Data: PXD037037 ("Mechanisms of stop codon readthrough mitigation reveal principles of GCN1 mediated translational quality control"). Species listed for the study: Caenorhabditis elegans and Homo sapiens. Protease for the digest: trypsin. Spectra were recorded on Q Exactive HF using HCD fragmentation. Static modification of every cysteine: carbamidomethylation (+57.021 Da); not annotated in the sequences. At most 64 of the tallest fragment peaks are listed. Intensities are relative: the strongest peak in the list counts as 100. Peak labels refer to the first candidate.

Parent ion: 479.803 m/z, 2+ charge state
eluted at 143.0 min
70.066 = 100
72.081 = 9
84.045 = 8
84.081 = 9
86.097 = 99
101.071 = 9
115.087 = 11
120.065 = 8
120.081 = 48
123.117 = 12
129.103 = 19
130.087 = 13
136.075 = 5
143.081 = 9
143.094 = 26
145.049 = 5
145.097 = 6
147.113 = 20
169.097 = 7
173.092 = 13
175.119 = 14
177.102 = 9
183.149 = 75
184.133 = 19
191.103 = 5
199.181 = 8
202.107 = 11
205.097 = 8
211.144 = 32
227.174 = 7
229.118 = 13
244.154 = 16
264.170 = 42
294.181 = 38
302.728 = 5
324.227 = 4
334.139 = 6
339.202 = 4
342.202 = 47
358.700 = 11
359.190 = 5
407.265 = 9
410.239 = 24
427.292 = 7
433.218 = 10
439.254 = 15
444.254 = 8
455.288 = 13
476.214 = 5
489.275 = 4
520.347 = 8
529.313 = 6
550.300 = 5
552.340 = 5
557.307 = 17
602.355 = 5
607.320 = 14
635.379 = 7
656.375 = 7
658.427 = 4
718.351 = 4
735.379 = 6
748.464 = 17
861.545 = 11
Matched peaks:
- 70.066: imm. P
- 84.081: imm. K-NH3
- 86.097: imm. L/I
- 120.081: imm. F
- 129.103: y1-H2O
- 130.087: y1-NH3
- 147.113: y1
- 183.149: a2
- 199.181: int. LI-CO
- 211.144: b2
- 227.174: int. LI
- 229.118: int. ID
- 294.181: y2
- 324.227: b3
- 342.202: int. LID
- 407.265: y3
- 439.254: b4
- 455.288: int. LIDL
- 520.347: y4
- 552.340: b5
- 635.379: y5
- 748.464: y6
- 861.545: y7
Assignment: PLIDLLFK (99%)
Formula: C48H79N9O11
Share of listed intensity explained: 60%
Bond coverage: 7 of 7
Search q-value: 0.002
From protein: Proteasome activator complex subunit 4 (C14C10.5, Q17971)
Residues: 1495-1502
Organism: Caenorhabditis elegans
Precursor neutral mass: 957.591 Da